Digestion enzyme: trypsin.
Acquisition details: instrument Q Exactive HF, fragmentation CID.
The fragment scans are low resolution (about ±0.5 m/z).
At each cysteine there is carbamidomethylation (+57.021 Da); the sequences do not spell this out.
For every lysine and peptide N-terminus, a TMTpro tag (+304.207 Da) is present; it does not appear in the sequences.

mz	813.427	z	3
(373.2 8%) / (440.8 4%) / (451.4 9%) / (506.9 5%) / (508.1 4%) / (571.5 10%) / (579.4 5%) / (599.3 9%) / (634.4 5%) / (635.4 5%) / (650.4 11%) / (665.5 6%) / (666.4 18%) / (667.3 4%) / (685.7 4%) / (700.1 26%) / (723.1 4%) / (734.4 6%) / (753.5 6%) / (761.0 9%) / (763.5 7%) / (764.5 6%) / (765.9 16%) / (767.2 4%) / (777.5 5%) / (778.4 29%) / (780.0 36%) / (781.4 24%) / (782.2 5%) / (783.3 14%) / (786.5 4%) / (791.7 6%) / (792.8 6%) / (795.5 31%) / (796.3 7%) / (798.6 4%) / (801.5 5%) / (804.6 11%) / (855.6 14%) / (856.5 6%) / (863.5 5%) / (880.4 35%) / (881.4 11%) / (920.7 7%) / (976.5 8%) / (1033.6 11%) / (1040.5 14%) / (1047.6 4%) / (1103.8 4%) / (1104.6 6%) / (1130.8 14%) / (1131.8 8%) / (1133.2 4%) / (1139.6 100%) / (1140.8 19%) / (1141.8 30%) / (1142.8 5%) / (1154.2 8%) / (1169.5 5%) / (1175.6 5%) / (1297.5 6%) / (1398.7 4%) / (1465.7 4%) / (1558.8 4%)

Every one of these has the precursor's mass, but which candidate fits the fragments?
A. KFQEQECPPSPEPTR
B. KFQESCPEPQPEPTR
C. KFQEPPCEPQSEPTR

Option: A; peptide: KFQEQECPPSPEPTR. Count the b and y ions that match: 19 for A, 10 for B and 8 for C.

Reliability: secure
Annotated peaks: b7++ 780.0; y8 880.4; b4 1141.8; b6++ 700.1; y7 783.3; y9 1040.5; b12++ 1033.6; y8 13C 881.4; b4++ 571.5; y5 599.3; y3 373.2; b10++ 920.7; y11 1297.5; b5++ 635.4; b4 13C 1142.8; b3++ 506.9; y10 1169.5; b7 1558.8; b6 1398.7; y8++ 440.8